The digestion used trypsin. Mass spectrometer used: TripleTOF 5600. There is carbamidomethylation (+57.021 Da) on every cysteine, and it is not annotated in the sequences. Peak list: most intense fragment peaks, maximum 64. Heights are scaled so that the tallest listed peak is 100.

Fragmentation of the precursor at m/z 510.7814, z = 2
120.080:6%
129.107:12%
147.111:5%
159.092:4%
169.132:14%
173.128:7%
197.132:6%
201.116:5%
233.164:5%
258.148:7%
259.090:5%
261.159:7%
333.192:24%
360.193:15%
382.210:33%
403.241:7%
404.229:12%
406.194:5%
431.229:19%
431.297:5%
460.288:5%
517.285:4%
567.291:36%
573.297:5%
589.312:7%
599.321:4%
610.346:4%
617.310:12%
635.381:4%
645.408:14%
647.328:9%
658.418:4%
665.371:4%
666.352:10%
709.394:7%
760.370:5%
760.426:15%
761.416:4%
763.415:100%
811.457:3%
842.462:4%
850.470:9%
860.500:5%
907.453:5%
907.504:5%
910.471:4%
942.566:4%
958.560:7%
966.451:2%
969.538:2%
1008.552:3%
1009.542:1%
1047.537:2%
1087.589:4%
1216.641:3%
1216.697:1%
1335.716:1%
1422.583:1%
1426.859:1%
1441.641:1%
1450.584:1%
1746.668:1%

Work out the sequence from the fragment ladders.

The 2+ precursor ion, m/z 510.7814, has neutral mass 1019.548 Da.

Reading the y ions from the C-terminus, with water plus a proton (19.018) as the start:
y1 147.111: +128.093 = K
y2 333.192: +186.081 = W
y3 404.229: +71.037 = A
y4 567.291: +163.062 = Y
y5 666.352: +99.061 = V
y6 763.415: +97.063 = P
Step from the final y ion to the whole peptide (MH+): 257.14 = a gap, perhaps E + K, or R + T

Result: (257.14 Da)PVYAWK, incomplete where a mass is shown.

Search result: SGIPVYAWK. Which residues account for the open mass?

- SGI: calculated 257.138, observed 257.14
Its calculated mass is 1019.544 Da, and the precursor gives 1019.548.

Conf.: secure
Assigned peaks:
ion	m/z
y1	147.111
Imm-W	159.092
b3	258.148
y2	333.192
int. PVY	360.193
y6++	382.210
y3	404.229
int. PVYA	431.229
y4	567.291
b6-H2O	599.321
int. PVYAW	617.310
y5	666.352
y6	763.415